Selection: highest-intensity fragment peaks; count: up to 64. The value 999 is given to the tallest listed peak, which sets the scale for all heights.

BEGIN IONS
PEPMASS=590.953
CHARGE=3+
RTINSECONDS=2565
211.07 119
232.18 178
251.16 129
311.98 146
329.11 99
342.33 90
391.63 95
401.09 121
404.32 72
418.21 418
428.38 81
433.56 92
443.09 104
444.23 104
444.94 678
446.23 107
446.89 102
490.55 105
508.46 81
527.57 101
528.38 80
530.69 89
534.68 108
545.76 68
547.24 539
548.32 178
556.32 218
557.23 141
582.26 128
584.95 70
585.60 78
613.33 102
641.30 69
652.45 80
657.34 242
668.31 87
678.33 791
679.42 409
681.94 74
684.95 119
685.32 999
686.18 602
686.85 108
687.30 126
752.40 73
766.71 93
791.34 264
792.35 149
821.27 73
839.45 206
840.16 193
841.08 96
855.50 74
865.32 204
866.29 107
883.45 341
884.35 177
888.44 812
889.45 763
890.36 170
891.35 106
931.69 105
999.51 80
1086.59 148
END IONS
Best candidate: GRDNLEPTPLMEGEGR
Confidence: high, 99%
Modifications: none
Elemental formula: C72H119N23O27S
Matched intensity: 55%
Order not fixed by the main ion series: G1-D3, G13-E14, G15-R16
Assignments: 232.18 -> y2, 329.11 -> b3, 391.63 -> b7++, 418.21 -> y4, 443.09 -> b4, 444.94 -> y8++, 547.24 -> y5, 548.32 -> y5 M+1, 556.32 -> b5, 584.95 -> p-H2O+++, 657.34 -> a6, 668.31 -> b6-NH3 or b12-H2O++, 678.33 -> y6, 679.42 -> y6 M+1, 685.32 -> b6, 791.34 -> y7, 792.35 -> y7 M+1, 883.45 -> b8, 884.35 -> b8 M+1, 888.44 -> y8, 1086.59 -> y10

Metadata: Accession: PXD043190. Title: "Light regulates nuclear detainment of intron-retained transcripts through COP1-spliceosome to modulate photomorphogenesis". Material from Arabidopsis thaliana was analysed. The study asks how light and the E3 ligase COP1 control intron retention and nuclear detainment of intron-retained transcripts through the spliceosome during Arabidopsis seedling photomorphogenesis. For this proteomics part, tagged dominant cop1-6 suppressor proteins (DCS1–DCS6) were immunoprecipitated from overexpression lines, and co-purified proteins were identified to define the DCS interactomes and their links to the spliceosome. Conditions of this sample: genotype: DCS6 overexpression (YFP tag); treatment: immunoprecipitation bait DCS6 (YFP tag). The digesting enzyme was trypsin. Instrument used: Orbitrap Fusion. Fragmentation used: HCD. Fragment tolerance: 0.5 m/z.